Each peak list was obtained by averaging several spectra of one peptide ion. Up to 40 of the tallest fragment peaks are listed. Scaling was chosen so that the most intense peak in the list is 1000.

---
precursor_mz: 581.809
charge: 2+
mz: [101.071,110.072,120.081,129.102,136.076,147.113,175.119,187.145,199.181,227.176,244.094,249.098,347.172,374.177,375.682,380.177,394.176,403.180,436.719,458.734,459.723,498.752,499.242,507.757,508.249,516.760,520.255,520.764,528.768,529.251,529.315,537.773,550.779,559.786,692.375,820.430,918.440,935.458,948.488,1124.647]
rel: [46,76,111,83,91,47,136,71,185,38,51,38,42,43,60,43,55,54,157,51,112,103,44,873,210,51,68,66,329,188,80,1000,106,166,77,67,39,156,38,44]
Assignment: LIDQ(+0.98)YGPISR, high, 90%
Mods: deamidation on Q4
Backbone bonds with an ion: 4 of 9
From protein: DNA-binding transcriptional dual regulator NagC (nagC, P0AF20)
Species: Escherichia coli
Stretches of unproven order: D3-Q4, G6-S9
Fragment assignments:
- a(2), 199.181
- y(1), 175.119
- y(8)-H2O(2+), 459.723
- Imm-Y, 136.076
- y(5), 529.315
- y(6), 692.375
- y(9)-NH3(2+), 516.760
- y(8)-H2O, 918.440
- b(2), 227.176

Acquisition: Biological source: Escherichia coli. Ions fragmented via HCD.